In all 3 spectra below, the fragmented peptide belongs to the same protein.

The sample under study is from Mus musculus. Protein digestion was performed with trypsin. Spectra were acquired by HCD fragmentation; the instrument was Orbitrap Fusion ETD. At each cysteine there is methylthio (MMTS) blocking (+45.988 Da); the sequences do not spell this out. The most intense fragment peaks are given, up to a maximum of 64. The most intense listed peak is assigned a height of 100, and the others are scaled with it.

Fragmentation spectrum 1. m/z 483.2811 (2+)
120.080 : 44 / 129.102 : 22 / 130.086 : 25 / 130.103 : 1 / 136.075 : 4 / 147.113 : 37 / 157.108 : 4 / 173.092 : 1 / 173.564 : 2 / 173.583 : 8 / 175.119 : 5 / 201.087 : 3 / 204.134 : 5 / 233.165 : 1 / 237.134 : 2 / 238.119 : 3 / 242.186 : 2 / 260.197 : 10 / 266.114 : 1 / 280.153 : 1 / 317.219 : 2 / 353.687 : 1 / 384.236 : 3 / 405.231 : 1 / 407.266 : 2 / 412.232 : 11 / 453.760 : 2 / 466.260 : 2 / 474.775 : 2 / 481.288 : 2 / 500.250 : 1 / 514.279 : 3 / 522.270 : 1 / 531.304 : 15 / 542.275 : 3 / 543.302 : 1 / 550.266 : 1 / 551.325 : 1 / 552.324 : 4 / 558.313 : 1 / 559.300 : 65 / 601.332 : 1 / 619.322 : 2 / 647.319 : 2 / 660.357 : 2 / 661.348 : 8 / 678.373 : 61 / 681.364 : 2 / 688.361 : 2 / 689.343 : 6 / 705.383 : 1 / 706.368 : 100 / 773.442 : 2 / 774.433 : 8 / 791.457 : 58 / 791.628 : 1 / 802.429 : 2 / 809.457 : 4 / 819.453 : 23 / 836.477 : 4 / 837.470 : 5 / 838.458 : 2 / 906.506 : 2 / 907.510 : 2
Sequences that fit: {"RPSAFFIK": "99%"}
Fragment matches:
706.37 b6+
559.30 b5+
678.37 a6+
791.46 a7+
120.08 immonium F
147.11 y1+
130.09 y1-NH3+
819.45 b7+
129.10 y1-H2O+
531.30 a5+
412.23 b4+
260.20 y2+
689.34 b6-NH3+
809.46 y7+
542.28 b5-NH3+
384.24 a4+
407.27 y3+
688.36 b6-H2O+
802.43 b7-NH3+
242.19 y2-H2O+
237.13 b2-NH3+
550.27 internal PSAFF
353.69 b6++
130.10 y1-H2O+ M+1
405.23 y7++
280.15 b5++

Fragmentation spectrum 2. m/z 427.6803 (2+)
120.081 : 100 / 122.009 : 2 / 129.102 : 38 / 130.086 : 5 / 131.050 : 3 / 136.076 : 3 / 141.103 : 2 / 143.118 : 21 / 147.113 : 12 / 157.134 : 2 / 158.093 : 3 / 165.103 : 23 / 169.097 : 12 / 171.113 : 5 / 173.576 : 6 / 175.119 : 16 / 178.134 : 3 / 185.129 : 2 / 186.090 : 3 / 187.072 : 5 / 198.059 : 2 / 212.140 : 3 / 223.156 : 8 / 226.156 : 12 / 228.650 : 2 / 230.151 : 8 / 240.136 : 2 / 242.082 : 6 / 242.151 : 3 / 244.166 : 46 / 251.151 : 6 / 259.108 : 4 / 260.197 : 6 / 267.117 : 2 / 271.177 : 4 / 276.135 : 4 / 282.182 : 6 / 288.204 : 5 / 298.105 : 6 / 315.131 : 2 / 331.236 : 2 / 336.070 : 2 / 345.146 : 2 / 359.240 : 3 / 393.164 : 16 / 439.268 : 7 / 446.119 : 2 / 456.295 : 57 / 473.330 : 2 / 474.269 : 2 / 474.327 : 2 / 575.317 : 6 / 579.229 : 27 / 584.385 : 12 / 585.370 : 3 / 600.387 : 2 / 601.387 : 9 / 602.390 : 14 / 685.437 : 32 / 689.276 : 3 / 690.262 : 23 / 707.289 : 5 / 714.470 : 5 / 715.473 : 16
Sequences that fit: {"FQGECPK": "99%"}
Fragment matches:
120.08 immonium F
244.17 y2+
129.10 y1-H2O+
579.23 y5+
690.26 y6-NH3+
393.16 y3+
147.11 y1+
226.16 y2-H2O+
130.09 y1-NH3+
707.29 y6+
276.14 b2+
259.11 b2-NH3+
689.28 y6-H2O+
345.15 y6-H2O++
315.13 internal QGE
336.07 internal GEC

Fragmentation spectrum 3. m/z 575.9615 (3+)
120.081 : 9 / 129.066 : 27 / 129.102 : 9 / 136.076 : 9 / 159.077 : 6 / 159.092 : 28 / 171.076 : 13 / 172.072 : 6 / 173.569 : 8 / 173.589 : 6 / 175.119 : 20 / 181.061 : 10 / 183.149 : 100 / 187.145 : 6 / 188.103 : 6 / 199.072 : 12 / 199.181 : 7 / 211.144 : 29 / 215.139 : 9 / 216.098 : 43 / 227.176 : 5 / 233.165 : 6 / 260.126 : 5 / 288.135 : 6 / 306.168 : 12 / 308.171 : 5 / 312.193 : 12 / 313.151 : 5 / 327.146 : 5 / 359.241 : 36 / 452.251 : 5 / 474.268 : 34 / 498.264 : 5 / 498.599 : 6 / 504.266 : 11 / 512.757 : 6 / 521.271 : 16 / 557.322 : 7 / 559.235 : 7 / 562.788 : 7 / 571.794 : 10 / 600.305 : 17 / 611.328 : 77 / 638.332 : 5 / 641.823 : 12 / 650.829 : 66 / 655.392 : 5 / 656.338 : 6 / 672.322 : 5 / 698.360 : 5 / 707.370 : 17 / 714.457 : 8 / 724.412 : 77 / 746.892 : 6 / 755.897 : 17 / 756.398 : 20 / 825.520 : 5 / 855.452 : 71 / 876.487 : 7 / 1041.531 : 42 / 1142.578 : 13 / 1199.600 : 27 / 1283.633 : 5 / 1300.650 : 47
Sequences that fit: {"TNPITGTWMLHDAIR": "99%"}
Fragment matches:
183.15 internal PI-CO
724.41 y6+
611.33 y5+
855.45 y7+
650.83 y11++
1300.65 y11+
216.10 b2+
1041.53 y8+
359.24 y3+
474.27 y4+
211.14 internal PI
159.09 immonium W
1199.60 y10+
175.12 y1+
756.40 y13++ M+1
600.31 y10++
755.90 y13++
707.37 y12++
521.27 y8++
1142.58 y9+
306.17 y5++
312.19 internal PIT
641.82 y11-H2O++
199.07 b2-NH3+
504.27 y13+++
571.79 y9++
215.14 internal IT
562.79 y9-H2O++
187.15 internal IT-CO
512.76 y8-NH3++
188.10 a2+
746.89 y13-H2O++
159.08 internal TG
288.14 internal TW
656.34 internal PITGTW
698.36 y12-H2O++
1283.63 y11-NH3+
313.15 b3+
260.13 internal TGT

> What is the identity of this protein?
Uncharacterized protein (Gm5570, Q3UYE3).

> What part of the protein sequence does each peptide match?
FQGECPK (65-71), TNPITGTWMLHDAIR (75-89), RPSAFFIK (107-114).

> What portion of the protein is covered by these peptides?
That is 30 of 178 residues, so 17%.